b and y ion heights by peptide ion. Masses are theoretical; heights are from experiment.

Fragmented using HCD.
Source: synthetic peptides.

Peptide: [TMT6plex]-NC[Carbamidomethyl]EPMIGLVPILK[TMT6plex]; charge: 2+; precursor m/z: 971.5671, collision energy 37
344.21	17	b1
376.28	42	y1
489.36	29	y2
504.24	19	b2
541.38	1	y8^2
602.44	3	y3
633.29	57	b3
699.50	100	y4
730.34	9	b4
798.57	13	y5
861.38	31	b5
911.65	3	y6
968.67	16	y7
974.46	20	b6
1031.49	28	b7
1081.75	3	y8
1144.57	31	b8
1243.64	28	b9
1309.85	10	y10
1453.77	3	b11
1566.86	1	b12

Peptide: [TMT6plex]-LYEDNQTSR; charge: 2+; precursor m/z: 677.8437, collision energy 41
175.12	100	y1
262.15	14	y2
343.25	47	b1
363.20	9	y3
491.26	11	y4
506.32	34	b2
605.30	91	y5
635.36	27	b3
720.33	21	y6
750.39	57	b4
849.37	10	y7
864.43	24	b5
992.49	7	b6
1012.43	24	y8

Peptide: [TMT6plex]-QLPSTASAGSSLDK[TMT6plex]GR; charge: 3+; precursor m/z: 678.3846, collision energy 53
175.12	19	y1
232.14	7	y2
295.20	9	y3^2
358.23	100	b1
471.31	39	b2
568.37	1	b3
589.40	10	y3
655.40	5	b4
756.45	2	b5

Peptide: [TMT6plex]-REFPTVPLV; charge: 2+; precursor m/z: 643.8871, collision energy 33
118.09	1	y1
231.17	16	y2
328.22	100	y3
380.22	4	b4^2
386.27	3	b1
427.29	4	y4
430.75	25	b5^2
480.28	61	b6^2
515.31	6	b2
528.81	67	b7^2
585.35	63	b8^2
625.39	2	y6
662.38	6	b3
772.46	2	y7
860.48	13	b5
959.55	58	b6
1169.69	1	b8

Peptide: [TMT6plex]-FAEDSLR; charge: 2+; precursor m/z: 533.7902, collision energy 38
175.12	72	y1
288.20	6	y2
375.24	100	y3
377.24	19	b1
448.28	15	b2
490.26	17	y4
577.32	21	b3
619.30	4	y5
690.34	17	y6
692.35	88	b4
779.38	51	b5

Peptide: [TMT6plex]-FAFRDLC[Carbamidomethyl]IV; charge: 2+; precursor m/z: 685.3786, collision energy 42
118.09	7	y1
231.17	20	y2
376.23	16	b4^2
377.24	39	b1
391.20	3	y3
433.74	100	b5^2
448.28	59	b2
490.28	13	b6^2
570.30	46	b7^2
595.34	44	b3
626.84	7	b8^2
751.45	3	b4
775.41	5	y6
866.47	7	b5
922.48	10	y7
979.56	5	b6
993.52	23	y8
1139.59	5	b7